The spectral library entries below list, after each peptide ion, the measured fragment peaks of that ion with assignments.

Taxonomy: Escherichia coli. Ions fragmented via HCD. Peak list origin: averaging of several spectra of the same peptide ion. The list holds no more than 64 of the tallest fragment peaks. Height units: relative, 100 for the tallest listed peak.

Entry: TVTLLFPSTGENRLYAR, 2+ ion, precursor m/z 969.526
331.198(100) / 947.517(34) / 1246.619(33) y11-NH3+ / 725.374(32) / 515.248(30)
1263.636(26) y11+ / 961.029(22) precursor-NH3++ / 724.375(20) / 1393.705(19) y12-NH3+ / 951.505(18)
175.120(18) y1+ / 397.253(15) b4-H2O+ / 244.130(14) / 229.155(14) / 365.220(13)
302.173(13) b3+ / 446.226(13) / 201.124(12) b2+ / 838.442(12) b15-NH3++ / 960.527(12) b9+
316.152(12) / 510.328(12) b5-H2O+ / 215.139(11) / 147.113(11) / 1410.723(10) y12+
1466.791(10) / 284.162(10) b3-H2O+ / 527.282(10) / 646.336(10) / 428.214(10)
632.325(9) y11++ / 314.171(9) / 705.863(9) y12++ / 1465.789(9) / 415.257(9) b4+
792.446(9) y6+ / 1107.542(9) / 869.466(9) y15++ / 313.189(9) / 611.348(9)
741.393(8) / 854.464(8) / 496.263(8) / 242.367(8) / 230.115(8)
610.338(8) / 961.510(8) y8-NH3+ / 1763.949(8) b16+ / 173.129(8) a2+ / 341.182(7)
495.259(7) / 226.119(7) / 211.144(7) / 1506.784(7) y13-NH3+ / 217.135(7)
197.129(7) / 609.347(6) / 723.367(6) / 1327.668(6) / 925.447(6)
852.483(6) / 643.339(6) / 506.296(6) / 578.299(6)
P(correct): 99%

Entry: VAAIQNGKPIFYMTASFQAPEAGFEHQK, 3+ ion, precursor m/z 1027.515
1042.497(100) y9+ / 1113.534(41) y10+ / 242.150(37) b3+ / 1224.569(18) y11-NH3+ / 816.403(18) y7+
1475.693(17) y13+ / 521.752(15) y9++ / 327.240(14) a4+ / 412.229(13) y3+ / 745.364(13) y6+
1388.659(12) y12+ / 1241.593(12) y11+ / 355.235(10) b4+ / 1019.502(10) / 1018.510(9)
1009.500(9) / 1546.734(9) y14+ / 310.214(8) / 896.398(8) / 1199.598(7)
1139.654(7) b11+ / 1006.531(7) / 995.504(7) / 838.439(7) b16-NH3++ / 945.451(7) y8+
1302.715(7) b12+ / 759.407(6) b14-H2O++ 13C / 1647.778(6) y15+ / 557.273(6) y10++ / 1022.516(6)
211.145(6) int PI / 541.278(6) y4+ / 1024.494(6) y9-H2O+ / 483.295(6) b5+ / 1355.656(6)
971.508(6) / 782.452(5) b8+ / 1025.479(5) y9-NH3+ / 914.430(5) / 1433.754(5) b13+
758.906(5) b14-H2O++ / 837.942(5) b16-H2O++ / 227.103(5) int PE / 651.865(5) b12++ / 363.168(5) int SFQ
275.172(4) y2+ / 688.341(4) y5+ / 717.385(4) b13++ / 597.334(4) b6+ / 521.277(4) int PIFY
258.146(4) y2-NH3+ / 242.121(3) / 228.135(3)
P(correct): 99%

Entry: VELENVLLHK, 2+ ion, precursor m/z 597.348
86.097(100) immonium L/I / 229.118(98) b2+ / 201.124(86) a2+ / 965.580(38) y8+ / 284.172(34) y2+
186.124(29) int NV-CO / 852.495(27) y7+ / 129.102(25) y1-H2O+ / 110.072(25) immonium H / 723.453(23) y6+
215.139(22) / 147.113(21) y1+ / 120.081(20) / 84.082(19) immonium K-NH3 / 214.119(19) int NV
853.485(19) y7+ 13C / 577.289(16) / 397.257(16) y3+ / 266.161(15) y2-H2O+ / 157.134(15)
510.342(15) y4+ / 183.150(15) / 102.055(15) immonium E / 327.203(14) int NVL / 136.076(14)
244.166(13) / 211.144(13) / 314.172(12) / 483.294(11) y8++ / 130.087(11) y1-NH3+
84.045(11) immonium E-H2O / 173.129(11) / 197.129(10) / 217.117(10) / 229.155(10)
175.119(9) / 1094.621(9) y9+ / 251.151(9) int LH / 116.071(9) / 130.066(9)
342.203(8) b3+ / 217.082(8) / 183.113(8) / 155.082(8) / 169.134(8)
169.098(7) / 147.077(7) / 609.409(7) y5+ / 538.808(7) y9-H2O++ / 199.181(7)
173.092(6) / 141.102(6) / 263.140(6) / 226.119(6) / 156.077(6)
185.129(6) / 127.087(6) / 101.072(6) / 200.139(6) / 834.485(6) y7-H2O+
357.177(5) int LEN / 187.144(5) / 706.404(5) / 199.144(5)
P(correct): 99%